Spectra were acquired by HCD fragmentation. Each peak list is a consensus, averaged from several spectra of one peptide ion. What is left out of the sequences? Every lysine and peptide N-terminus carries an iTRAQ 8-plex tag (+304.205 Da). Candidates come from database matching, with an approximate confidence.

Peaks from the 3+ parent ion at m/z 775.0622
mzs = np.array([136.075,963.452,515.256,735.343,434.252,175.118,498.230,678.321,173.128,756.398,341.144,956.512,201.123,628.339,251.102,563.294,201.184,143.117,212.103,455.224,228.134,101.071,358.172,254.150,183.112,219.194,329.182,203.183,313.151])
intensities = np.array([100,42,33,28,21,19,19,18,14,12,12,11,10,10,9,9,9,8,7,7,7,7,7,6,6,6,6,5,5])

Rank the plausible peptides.
- EEDGIDYAAVTVQLPGGER - 99%

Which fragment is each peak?
101.07 imm(Q)
136.08 imm(Y)
173.13 internal VT-CO
175.12 y1+
183.11 internal VT-H2O
201.12 internal VT
212.10 internal PGG
228.13 internal VQ
329.18 internal TVQ
341.14 internal PGGE
434.25 b1+
498.23 y5-NH3+
515.26 y5+
563.29 b2+
628.34 y6+
678.32 b3+
735.34 b4+
756.40 y7+
956.51 y9+
963.45 b6+